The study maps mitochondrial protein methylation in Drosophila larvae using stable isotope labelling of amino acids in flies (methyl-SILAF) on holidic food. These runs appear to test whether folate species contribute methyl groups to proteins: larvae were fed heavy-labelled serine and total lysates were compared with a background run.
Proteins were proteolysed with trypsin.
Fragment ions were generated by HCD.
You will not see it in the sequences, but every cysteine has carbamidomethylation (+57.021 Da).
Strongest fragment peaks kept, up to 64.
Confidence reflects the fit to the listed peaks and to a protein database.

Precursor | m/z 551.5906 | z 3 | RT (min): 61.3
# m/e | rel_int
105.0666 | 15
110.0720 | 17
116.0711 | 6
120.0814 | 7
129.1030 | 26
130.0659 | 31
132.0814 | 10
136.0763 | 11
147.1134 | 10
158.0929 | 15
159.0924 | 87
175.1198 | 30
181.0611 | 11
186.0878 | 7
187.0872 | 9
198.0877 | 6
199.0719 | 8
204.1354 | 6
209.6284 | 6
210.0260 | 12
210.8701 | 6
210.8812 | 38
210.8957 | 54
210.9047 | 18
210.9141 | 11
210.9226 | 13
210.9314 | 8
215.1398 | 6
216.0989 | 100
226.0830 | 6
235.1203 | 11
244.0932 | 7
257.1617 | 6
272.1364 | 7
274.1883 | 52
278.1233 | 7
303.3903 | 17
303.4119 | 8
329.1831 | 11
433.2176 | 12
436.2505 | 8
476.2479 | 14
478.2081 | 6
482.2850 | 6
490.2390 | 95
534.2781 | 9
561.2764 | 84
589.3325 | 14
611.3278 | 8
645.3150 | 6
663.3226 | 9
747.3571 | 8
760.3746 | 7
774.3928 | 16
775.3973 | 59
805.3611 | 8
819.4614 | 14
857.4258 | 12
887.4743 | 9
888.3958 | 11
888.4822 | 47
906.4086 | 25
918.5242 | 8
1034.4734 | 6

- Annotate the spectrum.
  y1 +R	175.1198
y5	433.2176
y6 +G	490.2390
y7 +A	561.2764
y8 +W	747.3571
b2 +NE	244.0932
b4 +PH	478.2081
b8	805.3611
b9 +T	906.4086
y1-NH3	158.0929
y3-NH3	272.1364
b2-H2O	226.0830
b9-H2O	888.3958
a2	216.0989
int(AGG)	186.0878
int(PH)	235.1203
immonium H	110.0720
immonium W	159.0924

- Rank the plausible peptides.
    NEPHVGGNTWAGGSGGR	99%
Apparently also in the isolation window: TNLYEHGIR/2 at m/z 551.79, with b3 329.1831, y4 482.2850, y5 611.3278, y6 774.3928, y7 887.4743